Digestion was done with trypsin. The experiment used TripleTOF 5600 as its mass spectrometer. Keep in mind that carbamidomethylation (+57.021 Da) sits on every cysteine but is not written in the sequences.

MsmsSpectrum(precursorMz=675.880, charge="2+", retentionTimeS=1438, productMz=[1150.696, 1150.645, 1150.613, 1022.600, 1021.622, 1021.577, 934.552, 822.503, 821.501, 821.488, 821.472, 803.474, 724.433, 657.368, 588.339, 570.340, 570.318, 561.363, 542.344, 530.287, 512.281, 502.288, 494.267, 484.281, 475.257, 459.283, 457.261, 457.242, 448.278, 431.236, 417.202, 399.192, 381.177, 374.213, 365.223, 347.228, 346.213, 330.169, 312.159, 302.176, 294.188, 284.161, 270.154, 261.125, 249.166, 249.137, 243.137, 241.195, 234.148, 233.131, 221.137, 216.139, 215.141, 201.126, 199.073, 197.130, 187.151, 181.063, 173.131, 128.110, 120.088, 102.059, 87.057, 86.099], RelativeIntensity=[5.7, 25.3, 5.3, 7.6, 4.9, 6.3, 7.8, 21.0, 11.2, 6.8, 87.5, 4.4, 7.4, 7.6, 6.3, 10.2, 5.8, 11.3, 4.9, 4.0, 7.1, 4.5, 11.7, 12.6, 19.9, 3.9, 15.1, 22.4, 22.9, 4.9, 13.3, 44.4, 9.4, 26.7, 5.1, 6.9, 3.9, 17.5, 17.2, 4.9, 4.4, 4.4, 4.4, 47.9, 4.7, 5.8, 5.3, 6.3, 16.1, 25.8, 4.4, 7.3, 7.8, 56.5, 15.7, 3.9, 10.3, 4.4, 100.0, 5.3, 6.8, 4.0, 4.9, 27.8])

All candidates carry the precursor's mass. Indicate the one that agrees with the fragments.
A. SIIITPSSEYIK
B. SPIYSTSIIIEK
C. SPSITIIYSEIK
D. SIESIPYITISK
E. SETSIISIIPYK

D. Totals of matched b and y ions: 2 for A, 1 for B, 0 for C, 13 for D and 0 for E.

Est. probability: 99%
Assignments:
m/z 234.148: y2
m/z 347.228: y3
m/z 448.278: y4
m/z 561.363: y5
m/z 724.433: y6
m/z 821.472: y7
m/z 934.552: y8
m/z 1021.577: y9
m/z 1150.645: y10
m/z 201.126: b2
m/z 330.169: b3
m/z 417.202: b4
m/z 530.287: b5
m/z 216.139: y2-H2O
m/z 803.474: y7-H2O
m/z 459.283: y8-NH3^2
m/z 502.288: y9-H2O^2
m/z 312.159: b3-H2O
m/z 399.192: b4-H2O
m/z 512.281: b5-H2O
m/z 173.131: a2
m/z 302.176: a3
m/z 197.130: int IT-H2O
m/z 215.141: int IT
m/z 233.131: int PY-CO
m/z 243.137: int IE
m/z 261.125: int PY
m/z 374.213: int IPY
m/z 475.257: int PYIT
m/z 86.099: L/I immonium